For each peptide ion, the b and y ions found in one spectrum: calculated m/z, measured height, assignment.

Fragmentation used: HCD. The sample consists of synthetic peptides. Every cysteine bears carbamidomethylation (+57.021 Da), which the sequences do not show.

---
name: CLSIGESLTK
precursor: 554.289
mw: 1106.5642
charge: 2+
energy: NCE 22
masses: [147.113,248.160,274.122,361.154,361.245,417.732,448.277,474.238,531.260,577.319,634.341,660.302,747.425,834.457,947.541,961.466]
heights: [4,5,65,23,1,1,6,4,1,4,51,1,21,100,3,1]
annotation: ["y1","y2","b2","b3","y3","y8^2","y4","b4","b5","y5","y6","b6","y7","y8","y9","b9"]

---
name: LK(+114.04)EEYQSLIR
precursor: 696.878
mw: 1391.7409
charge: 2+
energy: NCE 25
masses: [175.119,288.203,356.229,401.287,485.272,488.319,614.314,616.378,640.336,777.378,779.441,905.436,908.484,992.468,1037.526,1105.552,1218.636,1279.664]
heights: [10,5,25,2,13,12,6,9,44,5,16,6,26,3,100,4,6,2]
annotation: ["y1","y2","b2","y3","b3","y4","b4","y5","y9^2","b5","y6","b6","y7","b7","y8","b8","b9","y9"]

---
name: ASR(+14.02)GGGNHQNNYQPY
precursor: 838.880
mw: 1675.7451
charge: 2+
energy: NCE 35
masses: [182.081,279.134,329.193,376.183,440.213,443.236,497.234,554.256,614.300,635.787,699.817,751.359,879.418,993.461,1107.504,1270.567,1398.626]
heights: [14,77,3,20,46,2,41,100,19,88,29,50,20,9,11,10,14]
annotation: ["y1","y2","b3","b8^2","b9^2","b5","b10^2","b11^2","b7","b12^2","b13^2","b8","b9","b10","b11","b12","b13"]

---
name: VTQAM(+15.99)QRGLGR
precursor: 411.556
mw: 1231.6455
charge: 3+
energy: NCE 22
masses: [201.123,343.706,417.224,452.743,516.772,567.296]
heights: [14,2,4,29,100,71]
annotation: ["b2","y6^2","y7^2","y8^2","y9^2","y10^2"]

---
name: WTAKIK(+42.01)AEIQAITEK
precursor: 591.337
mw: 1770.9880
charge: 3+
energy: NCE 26
masses: [147.113,276.155,288.134,345.195,377.203,385.732,401.737,421.250,485.771,487.266,490.287,542.313,561.324,586.830,600.350,606.343,641.861,643.372,689.383,698.403,707.419,742.938,770.456,793.462,802.467,813.448,841.493,931.509,970.536,1002.547,1083.620,1172.652,1285.736]
heights: [6,6,13,6,29,5,10,5,18,1,15,6,47,4,11,5,4,4,61,1,14,86,5,100,32,5,7,18,21,20,6,9,5]
annotation: ["y1","y2","b2","y6^2","y3","b6^2","y7^2","b7^2","b8^2","b4","y4","b9^2","y5","y10^2","b5","b10^2","b11^2","y11^2","y6","b12^2","y12^2","y13^2","b6","y14^2","y7","b14^2","b7","y8","b8","y9","b9","y10","y11"]